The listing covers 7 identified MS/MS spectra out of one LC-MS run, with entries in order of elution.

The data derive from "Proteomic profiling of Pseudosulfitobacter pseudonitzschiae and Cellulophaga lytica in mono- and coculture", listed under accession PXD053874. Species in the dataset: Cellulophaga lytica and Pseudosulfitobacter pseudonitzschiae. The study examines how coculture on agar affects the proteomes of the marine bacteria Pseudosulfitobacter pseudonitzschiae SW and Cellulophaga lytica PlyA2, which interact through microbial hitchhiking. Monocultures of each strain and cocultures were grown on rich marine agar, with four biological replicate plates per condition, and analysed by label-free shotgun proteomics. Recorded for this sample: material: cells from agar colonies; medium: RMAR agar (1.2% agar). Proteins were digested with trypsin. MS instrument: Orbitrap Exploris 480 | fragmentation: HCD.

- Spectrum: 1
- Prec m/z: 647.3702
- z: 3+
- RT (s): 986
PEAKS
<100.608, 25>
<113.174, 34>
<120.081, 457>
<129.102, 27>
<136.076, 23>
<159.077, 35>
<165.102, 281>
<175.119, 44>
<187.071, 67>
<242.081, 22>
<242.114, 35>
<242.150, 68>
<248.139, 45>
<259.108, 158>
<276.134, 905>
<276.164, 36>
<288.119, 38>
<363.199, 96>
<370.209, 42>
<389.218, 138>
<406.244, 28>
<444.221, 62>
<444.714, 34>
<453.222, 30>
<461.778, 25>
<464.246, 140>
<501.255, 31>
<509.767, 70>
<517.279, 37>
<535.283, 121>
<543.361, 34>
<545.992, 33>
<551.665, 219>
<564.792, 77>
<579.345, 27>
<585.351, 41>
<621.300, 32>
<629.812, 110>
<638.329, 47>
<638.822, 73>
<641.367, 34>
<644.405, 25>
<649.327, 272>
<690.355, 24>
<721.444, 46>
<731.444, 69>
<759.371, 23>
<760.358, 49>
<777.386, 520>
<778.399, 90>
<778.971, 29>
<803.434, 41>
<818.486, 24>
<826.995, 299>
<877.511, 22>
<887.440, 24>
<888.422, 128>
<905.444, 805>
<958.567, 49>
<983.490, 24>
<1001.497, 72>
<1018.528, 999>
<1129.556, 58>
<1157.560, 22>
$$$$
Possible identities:
#1 DATPNGGIKKGAVSTAVVVR (0.90)
Modifications: none
Calculated monoisotopic mass: 1939.0851 Da
Explained intensity: 14%
Bonds covered: 8 of 19
Source protein: Large ribosomal subunit protein uL14 (rplN, F0RF02)
Protein's organism: Cellulophaga lytica
Order taken from the database: D1-A2, P4-N5, G6-K10, G11-V13, A16-V19
Identified fragments:
m/z 175.119: y1 +R
m/z 543.361: y5
m/z 644.405: y6 +T
m/z 731.444: y7 +S
m/z 958.567: y10 +GAV
m/z 721.444: y15++
m/z 826.995: y17++ +PN
m/z 551.665: y17+++
m/z 877.511: y18++ +T
m/z 585.351: y18+++
m/z 187.071: b2 +DA
m/z 288.119: b3 +T
m/z 818.486: y17-NH3++
m/z 159.077: a2
m/z 641.367: prec-H2O+++
Further peaks fit a co-eluting peptide: FQIQQNATSTR/2 at m/z 647.33, with b2 276.134, y2 276.164, y3 363.199, b3 389.218, y4 464.246, b4 517.279, y5 535.283, y6 649.327, y7 777.386, y8 905.444, y9 1018.528

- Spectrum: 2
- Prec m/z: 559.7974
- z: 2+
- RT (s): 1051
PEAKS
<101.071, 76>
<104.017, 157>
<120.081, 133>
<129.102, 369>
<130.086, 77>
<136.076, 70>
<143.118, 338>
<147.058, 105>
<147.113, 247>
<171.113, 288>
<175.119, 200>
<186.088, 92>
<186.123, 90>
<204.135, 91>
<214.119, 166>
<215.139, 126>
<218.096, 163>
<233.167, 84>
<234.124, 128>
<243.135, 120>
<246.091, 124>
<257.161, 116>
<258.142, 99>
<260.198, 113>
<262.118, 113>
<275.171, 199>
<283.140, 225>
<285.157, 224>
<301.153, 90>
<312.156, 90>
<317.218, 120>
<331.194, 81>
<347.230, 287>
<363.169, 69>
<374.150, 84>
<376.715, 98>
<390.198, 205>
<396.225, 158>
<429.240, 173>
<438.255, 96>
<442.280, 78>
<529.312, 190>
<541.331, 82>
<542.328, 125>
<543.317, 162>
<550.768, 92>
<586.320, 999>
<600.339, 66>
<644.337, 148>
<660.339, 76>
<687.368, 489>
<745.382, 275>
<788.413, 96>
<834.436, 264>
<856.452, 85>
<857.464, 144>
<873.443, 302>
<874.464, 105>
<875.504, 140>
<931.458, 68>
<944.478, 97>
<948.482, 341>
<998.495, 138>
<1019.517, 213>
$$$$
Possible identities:
#1 VANFTPVDQK (0.99)
Modifications: none
Calculated monoisotopic mass: 1117.5768 Da
Explained intensity: 49%
Bonds covered: 8 of 9
Source protein: 1-deoxy-D-xylulose-5-phosphate synthase (Celly_0399, F0RIA8)
Protein's organism: Cellulophaga lytica
Order taken from the database: P6-V7
Identified fragments:
m/z 147.113: y1 +K
m/z 275.171: y2 +Q
m/z 390.198: y3 +D
m/z 586.320: y5 +PV
m/z 687.368: y6 +T
m/z 834.436: y7 +F
m/z 948.482: y8 +N
m/z 1019.517: y9 +A
m/z 171.113: b2 +VA
m/z 285.157: b3 +N
m/z 129.102: y1-H2O
m/z 130.086: y1-NH3
m/z 258.142: y2-NH3
m/z 931.458: y8-NH3
m/z 143.118: a2
m/z 257.161: a3
m/z 186.088: int. AN
m/z 234.124: int. NF-CO
m/z 262.118: int. NF
m/z 312.156: int. PVD
m/z 363.169: int. NFT
m/z 101.071: Q immonium
m/z 120.081: F immonium

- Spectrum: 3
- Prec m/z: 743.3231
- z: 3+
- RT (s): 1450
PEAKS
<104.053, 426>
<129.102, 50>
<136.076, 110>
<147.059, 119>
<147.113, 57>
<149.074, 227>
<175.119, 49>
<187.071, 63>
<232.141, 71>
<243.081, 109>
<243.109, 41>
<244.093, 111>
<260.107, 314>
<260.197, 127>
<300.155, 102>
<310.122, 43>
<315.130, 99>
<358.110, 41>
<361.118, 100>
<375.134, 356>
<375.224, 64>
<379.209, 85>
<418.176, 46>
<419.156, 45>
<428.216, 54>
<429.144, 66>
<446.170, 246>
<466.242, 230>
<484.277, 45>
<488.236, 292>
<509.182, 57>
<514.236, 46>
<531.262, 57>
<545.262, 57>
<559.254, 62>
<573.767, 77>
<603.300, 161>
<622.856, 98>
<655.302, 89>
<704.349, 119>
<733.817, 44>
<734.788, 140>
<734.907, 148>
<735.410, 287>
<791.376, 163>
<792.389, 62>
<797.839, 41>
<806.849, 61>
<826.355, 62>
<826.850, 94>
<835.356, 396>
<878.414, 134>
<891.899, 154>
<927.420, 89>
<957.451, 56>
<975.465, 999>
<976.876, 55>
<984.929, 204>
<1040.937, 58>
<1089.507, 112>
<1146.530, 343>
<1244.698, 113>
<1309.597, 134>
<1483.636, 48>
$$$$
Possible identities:
#1 MQDALGEC[+71.0371]YGNPSSTHSFGR (0.90)
Source protein: cysteine desulfurase (Celly_0024, F0RFB7)
Protein's organism: Cellulophaga lytica
Identified fragments:
m/z 175.119: y1 +R
m/z 232.141: y2 +G
m/z 379.209: y3 +F
m/z 466.242: y4 +S
m/z 603.300: y5 +H
m/z 704.349: y6 +T
m/z 791.376: y7 +S
m/z 878.414: y8 +S
m/z 975.465: y9 +P
m/z 488.236: y9++
m/z 1089.507: y10 +N
m/z 545.262: y10++
m/z 1146.530: y11 +G
m/z 573.767: y11++
m/z 1309.597: y12 +Y
m/z 655.302: y12++
m/z 1483.636: y13 +C[+71.0371]
m/z 806.849: y14++ +E
m/z 835.356: y15++ +G
m/z 891.899: y16++ +L
m/z 927.420: y17++ +A
m/z 984.929: y18++ +D
m/z 260.107: b2 +MQ
m/z 375.134: b3 +D
m/z 446.170: b4 +A
m/z 559.254: b5 +L
m/z 957.451: y9-H2O
m/z 733.817: y13-NH3++
m/z 797.839: y14-H2O++
m/z 826.355: y15-H2O++
m/z 826.850: y15-NH3++
m/z 243.081: b2-NH3
m/z 358.110: b3-NH3
m/z 429.144: b4-NH3
m/z 418.176: a4
m/z 531.262: a5
m/z 187.071: int. DA
m/z 244.093: int. QD
m/z 300.155: int. DAL
m/z 315.130: int. QDA
m/z 361.118: int. GEC[+71.0371]
m/z 428.216: int. QDAL
m/z 509.182: int. C[+71.0371]YGN
m/z 104.053: M immonium
m/z 136.076: Y immonium

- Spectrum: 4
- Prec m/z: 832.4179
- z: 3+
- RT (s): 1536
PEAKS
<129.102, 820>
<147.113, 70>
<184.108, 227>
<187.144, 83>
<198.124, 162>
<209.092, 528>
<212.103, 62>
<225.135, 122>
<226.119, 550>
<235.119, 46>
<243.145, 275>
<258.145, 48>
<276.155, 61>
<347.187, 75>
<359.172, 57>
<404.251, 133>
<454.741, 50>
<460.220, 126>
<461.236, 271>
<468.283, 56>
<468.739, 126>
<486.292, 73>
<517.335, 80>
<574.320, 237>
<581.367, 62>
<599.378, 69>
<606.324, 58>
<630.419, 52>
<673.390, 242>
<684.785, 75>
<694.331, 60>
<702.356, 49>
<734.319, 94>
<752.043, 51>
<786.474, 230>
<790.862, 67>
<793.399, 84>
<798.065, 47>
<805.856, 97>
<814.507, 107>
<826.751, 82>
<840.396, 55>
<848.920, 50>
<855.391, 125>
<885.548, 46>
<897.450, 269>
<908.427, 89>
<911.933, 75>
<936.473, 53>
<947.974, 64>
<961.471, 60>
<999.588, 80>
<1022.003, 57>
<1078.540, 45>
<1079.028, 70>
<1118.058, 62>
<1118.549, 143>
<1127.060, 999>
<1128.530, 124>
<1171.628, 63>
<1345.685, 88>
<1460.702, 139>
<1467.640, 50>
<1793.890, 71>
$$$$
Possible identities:
#1 NKPNFTPHVDC[+71.0371]GDNVIVINAEK (0.90)
Source protein: Large ribosomal subunit protein uL13 (rplM, F0RC30)
Protein's organism: Cellulophaga lytica
Identified fragments:
m/z 147.113: y1 +K
m/z 276.155: y2 +E
m/z 461.236: y4 +NA
m/z 574.320: y5 +I
m/z 673.390: y6 +V
m/z 786.474: y7 +I
m/z 885.548: y8 +V
m/z 999.588: y9 +N
m/z 1171.628: y11 +GD
m/z 1345.685: y12 +C[+71.0371]
m/z 1460.702: y13 +D
m/z 848.920: y15++ +HV
m/z 1793.890: y16 +P
m/z 897.450: y16++
m/z 947.974: y17++ +T
m/z 1078.540: y19++ +NF
m/z 1127.060: y20++ +P
m/z 243.145: b2 +NK
m/z 702.356: b6
m/z 936.473: b8 +PH
m/z 468.739: b8++
m/z 805.856: b14++
m/z 855.391: b15++ +V
m/z 911.933: b16++ +I
m/z 961.471: b17++ +V
m/z 129.102: y1-H2O
m/z 258.145: y2-H2O
m/z 1118.058: y20-H2O++
m/z 1118.549: y20-NH3++
m/z 225.135: b2-H2O
m/z 226.119: b2-NH3
m/z 460.220: b8-NH3++
m/z 826.751: prec-NH3+++
m/z 184.108: int. PN-CO
m/z 212.103: int. PN
m/z 235.119: int. PH
m/z 359.172: int. PNF
m/z 694.331: int. PNFTPH

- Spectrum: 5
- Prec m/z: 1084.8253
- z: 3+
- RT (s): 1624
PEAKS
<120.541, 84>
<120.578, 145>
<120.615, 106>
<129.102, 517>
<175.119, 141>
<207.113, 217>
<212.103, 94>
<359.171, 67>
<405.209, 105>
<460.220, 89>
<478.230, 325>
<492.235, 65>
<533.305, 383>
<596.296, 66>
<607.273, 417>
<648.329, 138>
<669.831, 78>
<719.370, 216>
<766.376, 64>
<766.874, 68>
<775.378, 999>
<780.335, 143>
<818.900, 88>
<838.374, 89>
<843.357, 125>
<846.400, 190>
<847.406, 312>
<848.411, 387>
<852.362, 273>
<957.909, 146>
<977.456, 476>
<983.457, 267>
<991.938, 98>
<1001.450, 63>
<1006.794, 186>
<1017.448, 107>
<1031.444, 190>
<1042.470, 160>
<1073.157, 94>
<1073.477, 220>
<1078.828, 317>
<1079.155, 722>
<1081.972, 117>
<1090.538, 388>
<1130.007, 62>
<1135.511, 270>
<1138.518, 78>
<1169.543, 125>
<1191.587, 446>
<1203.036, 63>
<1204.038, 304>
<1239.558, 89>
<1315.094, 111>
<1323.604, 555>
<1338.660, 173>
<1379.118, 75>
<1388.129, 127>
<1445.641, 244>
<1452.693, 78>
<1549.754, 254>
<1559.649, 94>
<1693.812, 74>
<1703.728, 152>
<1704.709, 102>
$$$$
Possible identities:
#1 SFKDEPAAHWTC[+71.0371]DGSPNFTLEEADKTER (0.90)
Source protein: Chaperone protein HtpG (Celly_0492, F0R9Z8)
Protein's organism: Cellulophaga lytica
Identified fragments:
m/z 175.119: y1 +R
m/z 405.209: y3 +TE
m/z 533.305: y4 +K
m/z 648.329: y5 +D
m/z 719.370: y6 +A
m/z 848.411: y7 +E
m/z 977.456: y8 +E
m/z 1090.538: y9 +L
m/z 1191.587: y10 +T
m/z 596.296: y10++
m/z 1338.660: y11 +F
m/z 669.831: y11++
m/z 1452.693: y12 +N
m/z 1549.754: y13 +P
m/z 775.378: y13++
m/z 818.900: y14++ +S
m/z 1693.812: y15 +G
m/z 847.406: y15++
m/z 991.938: y17++ +C[+71.0371]D
m/z 1042.470: y18++ +T
m/z 1135.511: y19++ +W
m/z 1204.038: y20++ +H
m/z 1239.558: y21++ +A
m/z 1323.604: y23++ +PA
m/z 1388.129: y24++ +E
m/z 1445.641: y25++ +D
m/z 1006.794: y26+++ +K
m/z 478.230: b4
m/z 607.273: b5 +E
m/z 846.400: b8 +PAA
m/z 983.457: b9 +H
m/z 492.235: b9++
m/z 1169.543: b10 +W
m/z 1559.649: b13 +TC[+71.0371]D
m/z 780.335: b13++
m/z 1703.728: b15 +GS
m/z 852.362: b15++
m/z 957.909: b17++ +PN
m/z 1031.444: b18++ +F
m/z 1081.972: b19++ +T
m/z 1138.518: b20++ +L
m/z 1203.036: b21++ +E
m/z 766.376: y13-H2O++
m/z 766.874: y13-NH3++
m/z 1315.094: y23-NH3++
m/z 1379.118: y24-H2O++
m/z 460.220: b4-H2O
m/z 843.357: b15-H2O++
m/z 1130.007: b20-NH3++
m/z 207.113: a2
m/z 1078.828: prec-H2O+++
m/z 1079.155: prec-NH3+++
m/z 212.103: int. PN
m/z 359.171: int. PNF

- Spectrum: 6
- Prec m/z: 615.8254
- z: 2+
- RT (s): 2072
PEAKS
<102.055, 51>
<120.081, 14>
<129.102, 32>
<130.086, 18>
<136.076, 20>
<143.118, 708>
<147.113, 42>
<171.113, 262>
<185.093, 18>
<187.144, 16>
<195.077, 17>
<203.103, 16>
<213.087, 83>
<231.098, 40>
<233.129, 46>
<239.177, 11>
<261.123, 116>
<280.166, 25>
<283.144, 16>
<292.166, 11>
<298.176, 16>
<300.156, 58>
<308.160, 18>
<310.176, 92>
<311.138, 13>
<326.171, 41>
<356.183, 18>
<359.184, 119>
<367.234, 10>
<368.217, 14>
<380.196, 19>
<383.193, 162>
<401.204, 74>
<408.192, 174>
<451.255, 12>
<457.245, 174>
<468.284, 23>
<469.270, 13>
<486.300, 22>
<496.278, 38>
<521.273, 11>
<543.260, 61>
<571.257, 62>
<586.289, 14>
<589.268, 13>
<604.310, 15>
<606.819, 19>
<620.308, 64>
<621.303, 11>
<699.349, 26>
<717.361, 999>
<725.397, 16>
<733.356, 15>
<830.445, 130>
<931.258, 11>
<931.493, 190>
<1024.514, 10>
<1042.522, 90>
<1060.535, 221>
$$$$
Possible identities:
#1 GIETIPYFYK (0.99)
Modifications: none
Calculated monoisotopic mass: 1229.6332 Da
Explained intensity: 90%
Bonds covered: 8 of 9
Source protein: Beta-Ala-His dipeptidase (Celly_1612, F0RA92)
Protein's organism: Cellulophaga lytica
Order taken from the database: G1-I2
Identified fragments:
m/z 147.113: y1 +K
m/z 310.176: y2 +Y
m/z 457.245: y3 +F
m/z 620.308: y4 +Y
m/z 717.361: y5 +P
m/z 359.184: y5++
m/z 830.445: y6 +I
m/z 931.493: y7 +T
m/z 1060.535: y8 +E
m/z 171.113: b2 +GI
m/z 300.156: b3 +E
m/z 401.204: b4 +T
m/z 129.102: y1-H2O
m/z 130.086: y1-NH3
m/z 292.166: y2-H2O
m/z 1042.522: y8-H2O
m/z 383.193: b4-H2O
m/z 496.278: b5-H2O
m/z 143.118: a2
m/z 606.819: prec-H2O++
m/z 203.103: int. ET-CO
m/z 213.087: int. ET-H2O
m/z 231.098: int. ET
m/z 233.129: int. PY-CO
m/z 261.123: int. PY
m/z 283.144: int. YF-CO
m/z 311.138: int. YF
m/z 408.192: int. PYF
m/z 521.273: int. IPYF
m/z 571.257: int. PYFY
m/z 102.055: E immonium
m/z 120.081: F immonium
m/z 136.076: Y immonium

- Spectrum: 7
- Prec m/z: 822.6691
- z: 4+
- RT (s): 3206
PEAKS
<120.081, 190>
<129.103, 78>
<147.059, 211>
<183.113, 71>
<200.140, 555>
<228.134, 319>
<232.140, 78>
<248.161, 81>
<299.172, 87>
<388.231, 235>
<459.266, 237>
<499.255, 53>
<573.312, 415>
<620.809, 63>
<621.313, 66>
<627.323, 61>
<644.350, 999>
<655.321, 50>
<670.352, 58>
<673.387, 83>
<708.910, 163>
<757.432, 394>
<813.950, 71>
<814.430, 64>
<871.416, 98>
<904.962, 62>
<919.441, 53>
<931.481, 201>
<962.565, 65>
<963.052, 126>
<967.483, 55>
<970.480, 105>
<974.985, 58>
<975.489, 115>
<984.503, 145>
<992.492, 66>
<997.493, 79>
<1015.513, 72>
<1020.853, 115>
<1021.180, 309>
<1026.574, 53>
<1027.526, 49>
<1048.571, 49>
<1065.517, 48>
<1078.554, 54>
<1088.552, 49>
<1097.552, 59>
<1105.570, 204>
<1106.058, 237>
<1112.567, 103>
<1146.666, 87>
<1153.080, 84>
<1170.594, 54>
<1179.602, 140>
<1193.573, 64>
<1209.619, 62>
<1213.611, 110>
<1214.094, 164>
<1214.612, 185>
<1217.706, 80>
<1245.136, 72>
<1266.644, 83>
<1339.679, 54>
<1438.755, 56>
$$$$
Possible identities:
#1 NLADEEKAIQQVVDKWGGLDFC[+71.0371]IANAGVGR (0.90)
Source protein: 3-oxoacyl-(Acyl-carrier-protein) reductase (Celly_0716, F0RBT3)
Protein's organism: Cellulophaga lytica
Identified fragments:
m/z 232.140: y2 +GR
m/z 388.231: y4 +GV
m/z 459.266: y5 +A
m/z 573.312: y6 +N
m/z 644.350: y7 +A
m/z 757.432: y8 +I
m/z 931.481: y9 +C[+71.0371]
m/z 1078.554: y10 +F
m/z 1193.573: y11 +D
m/z 974.985: y18++
m/z 1088.552: y20++ +QV
m/z 1020.853: y28+++
m/z 228.134: b2 +NL
m/z 299.172: b3 +A
m/z 871.416: b8
m/z 984.503: b9 +I
m/z 1112.567: b10 +Q
m/z 620.809: b11++ +Q
m/z 1339.679: b12 +V
m/z 670.352: b12++
m/z 1438.755: b13 +V
m/z 1105.570: b20++
m/z 967.483: b26+++
m/z 627.323: y7-NH3
m/z 1015.513: y19-H2O++
m/z 1170.594: b21-NH3++
m/z 200.140: a2
m/z 120.081: F immonium
m/z 621.313: b11++ isotope
m/z 975.489: y18++ isotope
m/z 1021.180: y28+++ isotope